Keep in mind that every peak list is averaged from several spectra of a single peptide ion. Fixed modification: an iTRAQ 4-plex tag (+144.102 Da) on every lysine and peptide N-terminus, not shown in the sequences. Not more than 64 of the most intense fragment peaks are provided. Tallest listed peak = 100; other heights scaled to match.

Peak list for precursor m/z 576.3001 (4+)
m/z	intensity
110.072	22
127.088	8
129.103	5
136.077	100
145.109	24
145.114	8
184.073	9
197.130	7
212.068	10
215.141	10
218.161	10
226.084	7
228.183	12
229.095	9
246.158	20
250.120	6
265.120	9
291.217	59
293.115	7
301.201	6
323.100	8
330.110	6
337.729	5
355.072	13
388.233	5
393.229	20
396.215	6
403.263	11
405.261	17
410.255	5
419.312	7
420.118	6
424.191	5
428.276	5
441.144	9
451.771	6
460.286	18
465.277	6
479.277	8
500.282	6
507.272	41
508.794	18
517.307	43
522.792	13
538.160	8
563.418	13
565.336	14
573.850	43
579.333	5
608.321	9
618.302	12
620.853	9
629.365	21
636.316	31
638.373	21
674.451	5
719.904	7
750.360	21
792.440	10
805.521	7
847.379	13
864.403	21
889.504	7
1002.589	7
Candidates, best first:
1) TFNENNYELNNNQKK (confidence 99%)
Mods: only the fixed ones
Annotation: 136.077 -> Y immonium, 145.109 -> intact tag, 218.161 -> a1+, 229.095 -> NN internal, 246.158 -> b1+, 265.120 -> YE-CO internal, 291.217 -> y1+, 293.115 -> YE internal, 337.729 -> y3-NH3++, 393.229 -> b2+, 403.263 -> y4++, 451.771 -> y5-NH3++, 460.286 -> y5++, 479.277 -> a3+, 507.272 -> b3+, 508.794 -> y6-NH3++, 517.307 -> y6++, 563.418 -> y2+, 565.336 -> y7-NH3++, 573.850 -> y7++, 608.321 -> a4+, 618.302 -> b4-H2O+, 629.365 -> y8-H2O++, 636.316 -> b4+, 638.373 -> y8++, 674.451 -> y3-NH3+, 719.904 -> y9++, 750.360 -> b5+, 805.521 -> y4+, 847.379 -> b6-NH3+, 864.403 -> b6+

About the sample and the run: The specimen is from Plasmodium falciparum. The method of fragmentation was HCD.